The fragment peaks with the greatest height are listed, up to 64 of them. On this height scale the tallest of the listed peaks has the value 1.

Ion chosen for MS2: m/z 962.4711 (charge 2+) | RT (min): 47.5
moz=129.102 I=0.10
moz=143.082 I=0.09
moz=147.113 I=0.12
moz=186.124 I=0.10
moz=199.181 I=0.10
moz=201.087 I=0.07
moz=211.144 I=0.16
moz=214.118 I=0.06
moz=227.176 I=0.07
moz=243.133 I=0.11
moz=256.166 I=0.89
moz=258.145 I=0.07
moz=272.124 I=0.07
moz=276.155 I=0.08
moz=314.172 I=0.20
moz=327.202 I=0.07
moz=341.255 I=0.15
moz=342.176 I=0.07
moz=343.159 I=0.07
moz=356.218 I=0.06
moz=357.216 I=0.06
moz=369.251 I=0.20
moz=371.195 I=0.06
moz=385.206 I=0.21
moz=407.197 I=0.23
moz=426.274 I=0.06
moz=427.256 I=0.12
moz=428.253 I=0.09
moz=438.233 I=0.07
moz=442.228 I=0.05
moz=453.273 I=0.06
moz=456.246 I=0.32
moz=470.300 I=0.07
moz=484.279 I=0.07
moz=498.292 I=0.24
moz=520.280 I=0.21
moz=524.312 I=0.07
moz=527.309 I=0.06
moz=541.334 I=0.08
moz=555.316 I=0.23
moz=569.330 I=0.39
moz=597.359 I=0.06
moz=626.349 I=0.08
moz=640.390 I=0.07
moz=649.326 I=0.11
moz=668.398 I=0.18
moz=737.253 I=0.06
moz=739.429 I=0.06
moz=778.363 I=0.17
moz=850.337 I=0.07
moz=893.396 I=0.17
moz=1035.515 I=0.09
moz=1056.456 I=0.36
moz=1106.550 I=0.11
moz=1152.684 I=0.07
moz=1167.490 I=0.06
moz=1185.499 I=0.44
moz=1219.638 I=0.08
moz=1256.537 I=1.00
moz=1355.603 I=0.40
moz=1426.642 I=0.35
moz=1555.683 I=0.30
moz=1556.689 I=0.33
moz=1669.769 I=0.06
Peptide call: AALIEAVAEYDEELMEK (confidence 0.99)
PTMs: none
Chemical formula: C84H134N18O31S
Monoisotopic mass: 1922.9183 Da
Precursor error: +4.9 ppm
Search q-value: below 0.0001
Protein's organism: Cellulophaga lytica
Residues whose order the peaks leave open: none
Assigned peaks:
  129.102 y1-H2O
  143.082 b2
  147.113 y1
  199.181 int LI-CO
  201.087 int EA
  227.176 int LI
  243.133 int IE
  256.166 b3
  258.145 y2-H2O
  276.155 y2
  314.172 int IEA
  341.255 a4
  356.218 int LIE
  369.251 b4
  371.195 int EAVA
  407.197 y3
  427.256 int ALIE
  470.300 a5
  498.292 b5
  520.280 y4
  541.334 a6
  569.330 b6
  649.326 y5
  668.398 b7
  739.429 b8
  778.363 y6
  893.396 y7
  1056.456 y8
  1167.490 y9-H2O
  1185.499 y9
  1256.537 y10
  1355.603 y11
  1426.642 y12
  1555.683 y13
  1556.689 y13 isotope
Likely also present: NVQLTIDRIVAESEVLADMQSKGEIK (3+), giving b2 214.118, b3 342.176, y9 1035.515, y10 1106.550, y11 1219.638

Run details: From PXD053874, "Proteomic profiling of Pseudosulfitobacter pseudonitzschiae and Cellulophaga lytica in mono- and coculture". Species in the dataset: Cellulophaga lytica and Pseudosulfitobacter pseudonitzschiae. Recorded for this sample: material: cells from agar colonies; medium: RMAR agar (1.2% agar). The digestion used trypsin. Spectra from Orbitrap Exploris 480, fragmentation method HCD.